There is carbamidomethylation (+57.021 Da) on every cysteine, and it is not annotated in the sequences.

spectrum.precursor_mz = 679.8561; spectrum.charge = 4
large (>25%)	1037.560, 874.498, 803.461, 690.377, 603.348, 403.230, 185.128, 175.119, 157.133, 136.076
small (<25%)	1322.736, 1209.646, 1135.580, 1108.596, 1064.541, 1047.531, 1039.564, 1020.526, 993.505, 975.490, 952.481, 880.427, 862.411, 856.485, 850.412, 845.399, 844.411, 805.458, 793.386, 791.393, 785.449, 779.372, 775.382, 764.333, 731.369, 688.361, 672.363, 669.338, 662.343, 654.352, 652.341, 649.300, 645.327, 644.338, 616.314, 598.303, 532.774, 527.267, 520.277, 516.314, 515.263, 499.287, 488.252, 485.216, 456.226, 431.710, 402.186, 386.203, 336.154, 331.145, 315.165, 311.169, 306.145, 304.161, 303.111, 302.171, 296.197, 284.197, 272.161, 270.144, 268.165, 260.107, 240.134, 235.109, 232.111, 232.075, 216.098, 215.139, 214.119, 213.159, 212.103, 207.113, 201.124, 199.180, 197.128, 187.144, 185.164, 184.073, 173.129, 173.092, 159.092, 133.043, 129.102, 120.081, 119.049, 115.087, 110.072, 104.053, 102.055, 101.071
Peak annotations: 690.377 (y6) | 136.076 (Imm-Y) | 157.133 (a2) | 803.461 (y7) | 603.348 (y5) | 874.498 (y8) | 185.128 (b2) | 403.230 (y3) | 1037.560 (y9) | 175.119 (y1) | 516.314 (y4) | 1209.646 (y11) | 1108.596 (y10) | 862.411 (b8-H2O) | 133.043 (Imm-C(cam)) | 232.111 (internal-CV-CO) | 304.161 (y2) | 880.427 (b8) | 260.107 (internal-CV) | 1322.736 (y12) | 499.287 (b5) | 201.124 (internal-SL) | 173.129 (internal-SL-CO) | 185.164 (internal-IV-CO) | 232.075 (internal-AC) | 331.145 (internal-ACV) | 235.109 (internal-AY) | 207.113 (internal-AY-CO) | 284.197 (b3) | 336.154 (internal-TAY) | 644.338 (b6-H2O) | 662.343 (b6) | 213.159 (internal-IV) | 1064.541 (b10) | 197.128 (internal-IT-H2O) | 104.053 (Imm-M) | 793.386 (b7) | 214.119 (internal-VN) | 315.165 (internal-VNT) | 216.098 (internal-NT) | 975.490 (b9-H2O) | 672.363 (y6-H2O) | 993.505 (b9) | 303.111 (internal-AAC) | 306.145 (internal-AYA) | 1135.580 (b11) | 785.449 (y7-H2O) | 215.139 (internal-IT) | 386.203 (y3-NH3) | 1020.526 (y9-NH3) | 173.092 (internal-TA) | 775.382 (b7-H2O) | 645.327 (b6-NH3) | 272.161 (internal-SLA) | 856.485 (y8-H2O) | 187.144 (internal-IT-CO) | 102.055 (Imm-E)
Candidate: AIVNTYMSLAACVITAYALSSLVER - confident, 99%
Theoretical neutral mass: 2715.3976 Da
Intensity explained: 79%
Backbone bonds with an ion: 21 of 24
Protein: Ammonium transporter Rh type A (Rhag, Q9QUT0)
Species: Mus musculus

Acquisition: The sample was prepared from Mus musculus. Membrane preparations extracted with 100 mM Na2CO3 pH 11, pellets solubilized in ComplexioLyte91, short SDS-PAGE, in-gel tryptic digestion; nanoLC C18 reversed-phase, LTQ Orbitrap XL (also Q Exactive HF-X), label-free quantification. Recorded for this sample: genotype: wild type; material: lung; extract: integral membrane fraction (carbonate-extracted); time: adult. Digestion: trypsin.